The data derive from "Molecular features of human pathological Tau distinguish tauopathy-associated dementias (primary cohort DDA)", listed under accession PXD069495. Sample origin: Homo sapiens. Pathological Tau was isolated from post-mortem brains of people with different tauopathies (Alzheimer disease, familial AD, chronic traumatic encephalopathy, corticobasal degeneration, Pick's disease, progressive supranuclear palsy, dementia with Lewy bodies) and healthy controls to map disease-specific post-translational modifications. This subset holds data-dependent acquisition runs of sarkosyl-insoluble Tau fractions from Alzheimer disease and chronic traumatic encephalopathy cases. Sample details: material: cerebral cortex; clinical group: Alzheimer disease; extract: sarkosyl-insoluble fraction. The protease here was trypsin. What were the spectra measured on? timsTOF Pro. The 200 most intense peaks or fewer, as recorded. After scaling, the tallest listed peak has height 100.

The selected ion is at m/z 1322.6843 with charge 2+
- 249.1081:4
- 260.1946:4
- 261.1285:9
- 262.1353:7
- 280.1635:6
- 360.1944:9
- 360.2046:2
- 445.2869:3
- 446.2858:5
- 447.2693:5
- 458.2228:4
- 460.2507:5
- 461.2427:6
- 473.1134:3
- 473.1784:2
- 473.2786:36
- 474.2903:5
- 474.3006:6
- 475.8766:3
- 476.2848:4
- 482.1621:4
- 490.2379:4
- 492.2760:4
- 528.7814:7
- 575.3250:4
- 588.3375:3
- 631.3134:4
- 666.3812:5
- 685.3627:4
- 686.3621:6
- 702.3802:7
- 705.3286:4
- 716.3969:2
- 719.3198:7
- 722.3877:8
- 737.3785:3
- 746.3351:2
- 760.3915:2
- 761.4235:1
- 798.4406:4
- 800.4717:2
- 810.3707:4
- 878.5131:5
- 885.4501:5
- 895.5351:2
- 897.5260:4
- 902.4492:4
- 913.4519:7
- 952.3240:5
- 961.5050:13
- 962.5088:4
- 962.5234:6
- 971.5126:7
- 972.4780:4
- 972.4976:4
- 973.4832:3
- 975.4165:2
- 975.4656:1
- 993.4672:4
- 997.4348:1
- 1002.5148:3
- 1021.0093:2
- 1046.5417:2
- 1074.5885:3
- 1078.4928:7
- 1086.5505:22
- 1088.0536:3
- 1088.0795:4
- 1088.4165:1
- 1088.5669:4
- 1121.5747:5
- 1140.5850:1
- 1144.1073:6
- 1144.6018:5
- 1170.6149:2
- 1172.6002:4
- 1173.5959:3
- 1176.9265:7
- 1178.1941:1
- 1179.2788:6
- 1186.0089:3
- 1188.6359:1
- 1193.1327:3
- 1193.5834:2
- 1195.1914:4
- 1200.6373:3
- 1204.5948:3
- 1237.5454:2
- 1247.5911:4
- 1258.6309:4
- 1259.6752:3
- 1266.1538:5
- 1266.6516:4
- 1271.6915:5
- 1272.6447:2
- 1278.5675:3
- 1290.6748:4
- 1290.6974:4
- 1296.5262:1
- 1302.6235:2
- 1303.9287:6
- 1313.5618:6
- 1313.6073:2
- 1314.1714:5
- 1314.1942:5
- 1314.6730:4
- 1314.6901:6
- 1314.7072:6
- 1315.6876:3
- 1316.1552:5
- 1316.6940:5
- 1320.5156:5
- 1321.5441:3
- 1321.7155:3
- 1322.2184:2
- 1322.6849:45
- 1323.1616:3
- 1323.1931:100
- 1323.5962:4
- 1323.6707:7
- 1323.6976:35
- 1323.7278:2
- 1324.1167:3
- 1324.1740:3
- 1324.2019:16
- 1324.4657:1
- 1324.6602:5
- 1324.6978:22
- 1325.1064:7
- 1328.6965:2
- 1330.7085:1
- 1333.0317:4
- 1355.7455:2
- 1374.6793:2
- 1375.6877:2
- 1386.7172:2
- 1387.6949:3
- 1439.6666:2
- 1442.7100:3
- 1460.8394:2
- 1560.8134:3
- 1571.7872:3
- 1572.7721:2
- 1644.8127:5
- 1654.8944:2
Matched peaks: y2 at 260.19, y4 at 575.33, y5 at 722.39, y6 at 885.45, y7 at 972.48, y9 at 1172.60, y10 at 1271.69, y11 at 1328.70, y19++ at 1086.55, y22++ at 1266.15, b2 at 261.13, b3 at 360.19, b4 at 473.28, b6 at 685.36, b7 at 798.44, b8 at 961.51, b9 at 1074.59, b10 at 1188.64, b11 at 1259.68, b12 at 1316.69, y17-H2O++ at 971.51, b10-H2O at 1170.61, b16-H2O at 1654.89, a4 at 445.29, precursor-CH4SO++ at 1290.70, precursor-NH3++ at 1314.17, precursor++ at 1322.68, b8 M+1 at 962.51, y7 M+1 at 973.48, y9 M+1 at 1173.60, y22++ M+1 at 1266.65, precursor-NH3++ M+1 at 1314.67, precursor++ M+1 at 1323.19, precursor++ M+2 at 1323.70
Ranked matches: {"IM(ox)VIPDLYLNAGGVTVSYFEWLK": "99%"}
Calculated monoisotopic mass: 2643.3658 Da
Precursor mass error: -4.5 ppm
Matched intensity: 46%
Protein match: Glutamate dehydrogenase 1, mitochondrial (GLUD1, P00367)
Taxon: Homo sapiens
Order not fixed by the main ion series: P5-D6, T15-V16, E20-W21, L22-K23